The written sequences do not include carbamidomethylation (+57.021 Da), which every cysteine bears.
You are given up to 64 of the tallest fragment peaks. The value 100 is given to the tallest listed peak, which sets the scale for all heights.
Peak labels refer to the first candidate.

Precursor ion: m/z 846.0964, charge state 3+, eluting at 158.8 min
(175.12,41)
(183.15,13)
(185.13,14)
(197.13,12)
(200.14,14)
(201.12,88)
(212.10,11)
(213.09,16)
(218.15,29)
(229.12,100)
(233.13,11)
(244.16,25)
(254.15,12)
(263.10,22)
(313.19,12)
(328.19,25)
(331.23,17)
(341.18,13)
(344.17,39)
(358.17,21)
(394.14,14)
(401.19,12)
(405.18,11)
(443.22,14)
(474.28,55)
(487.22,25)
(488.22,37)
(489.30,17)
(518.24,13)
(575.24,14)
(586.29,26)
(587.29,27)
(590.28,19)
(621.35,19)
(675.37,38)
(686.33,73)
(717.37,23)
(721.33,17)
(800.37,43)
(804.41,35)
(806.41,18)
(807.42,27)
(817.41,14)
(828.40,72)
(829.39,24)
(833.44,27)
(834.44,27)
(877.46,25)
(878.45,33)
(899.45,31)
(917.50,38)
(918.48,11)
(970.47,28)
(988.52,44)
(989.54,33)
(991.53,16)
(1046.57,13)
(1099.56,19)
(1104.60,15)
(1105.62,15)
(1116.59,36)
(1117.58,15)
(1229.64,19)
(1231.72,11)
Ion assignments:
218.15 → y2
331.23 → y3
489.30 → y5
675.37 → y7
804.41 → y8
917.50 → y9
988.52 → y10
1116.59 → y11
229.12 → b2
328.19 → b3
443.22 → b4
590.28 → b5
721.33 → b6
200.14 → y2-H2O
1099.56 → y11-NH3
806.41 → y16-H2O 2+
201.12 → a2
254.15 → GPV internal
313.19 → IQA internal
341.18 → VSGP internal
394.14 → DFM internal
401.19 → GPVM(+15.99) internal
Interpretation: DLVDFMVSGPVM(+15.99)IQALEGESAIAK
How sure: favoured, 75%
Lower-ranked matches: DLVDFM(+15.99)VSGPVMIQALEGESAIAK (outside chance, 20%)
Positional isomers that this scan does not fully resolve.
Protein match: Nucleoside diphosphate kinase (ndk, Q1LLI7)
Position in protein: 62-85
Taxon: Cupriavidus metallidurans
Measured neutral mass: 2535.267 Da
Probably mixed in: AAPDGYTIGISTVSTMAVNPACNPK [z=3] - y2 244.16, y4 518.24, b6 575.24, y6 686.33, y7 800.37, y9 970.47

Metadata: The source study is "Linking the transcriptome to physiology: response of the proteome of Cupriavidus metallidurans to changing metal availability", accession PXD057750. Species: Cupriavidus metallidurans CH34. Sample conditions: medium: Tris-buffered mineral salt medium with sodium gluconate. The sample was digested using trypsin. MS2 spectra: HCD, acquired on Orbitrap Exploris 480.